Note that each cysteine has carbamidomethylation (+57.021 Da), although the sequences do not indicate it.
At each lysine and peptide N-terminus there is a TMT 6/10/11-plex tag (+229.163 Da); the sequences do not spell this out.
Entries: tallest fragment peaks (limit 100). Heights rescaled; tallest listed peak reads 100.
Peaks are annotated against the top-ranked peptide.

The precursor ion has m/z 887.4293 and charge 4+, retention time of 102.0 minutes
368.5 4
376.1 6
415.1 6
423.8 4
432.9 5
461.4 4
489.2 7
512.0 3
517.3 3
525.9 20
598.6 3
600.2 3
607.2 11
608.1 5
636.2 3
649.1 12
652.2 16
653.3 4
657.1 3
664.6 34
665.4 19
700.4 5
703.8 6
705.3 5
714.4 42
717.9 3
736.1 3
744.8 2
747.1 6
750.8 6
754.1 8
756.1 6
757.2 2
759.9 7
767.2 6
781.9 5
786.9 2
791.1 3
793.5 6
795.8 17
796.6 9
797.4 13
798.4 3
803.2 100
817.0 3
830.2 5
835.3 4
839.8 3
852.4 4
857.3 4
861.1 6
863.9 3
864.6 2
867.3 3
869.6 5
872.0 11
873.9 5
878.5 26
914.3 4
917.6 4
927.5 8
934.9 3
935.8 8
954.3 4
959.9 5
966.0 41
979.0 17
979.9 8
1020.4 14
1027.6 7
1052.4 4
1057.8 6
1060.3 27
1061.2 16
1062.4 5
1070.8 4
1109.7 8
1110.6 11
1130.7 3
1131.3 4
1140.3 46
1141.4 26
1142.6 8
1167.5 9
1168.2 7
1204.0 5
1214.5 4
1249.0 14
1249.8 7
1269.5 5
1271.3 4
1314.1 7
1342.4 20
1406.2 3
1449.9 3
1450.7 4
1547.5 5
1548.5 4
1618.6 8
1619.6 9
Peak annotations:
376.1 y1
489.2 y2
652.2 y3
767.2 y4
914.3 y5
1140.3 y7
1269.5 y8
979.0 y14 2+
1060.3 y15 2+
1167.5 y17 2+
1249.0 y18 2+
1342.4 y20 2+
415.1 b2
512.0 b3
649.1 b4
736.1 b5
525.9 b8 2+
607.2 b9 2+
664.6 b10 2+
714.4 b11 2+
795.8 b12 2+
1070.8 b17 2+
1204.0 b19 2+
803.2 b19 3+
878.5 b21 3+
966.0 b23 3+
1020.4 b24 3+
653.3 y3 iso1
1141.4 y7 iso1
Best hit: NAPHSQGEYDVYSTFQSHEPEFDYLK 99%
Mods: only the fixed ones; Chemical formula: C155[13C]8H230N36[15N]2O51; Calculated mass: 3545.6781 Da; Mass error: +2.8 ppm; Matched intensity: 59%; Bonds covered: 18 of 25; Protein: Serine/threonine-protein phosphatase 2A 55 kDa regulatory subunit B gamma isoform (Ppp2r2c, Q8BG02); Protein positions: 59-84; Neutral mass: 3545.688 Da; Order taken from the database: N1-A2, G7-E8, S13-S17, P20-E21

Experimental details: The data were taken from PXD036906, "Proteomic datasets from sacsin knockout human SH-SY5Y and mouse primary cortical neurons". The sample is from Mus musculus. The digest was prepared with trypsin. Fragmentation type: CID. Fragment m/z values are accurate only to about 0.5.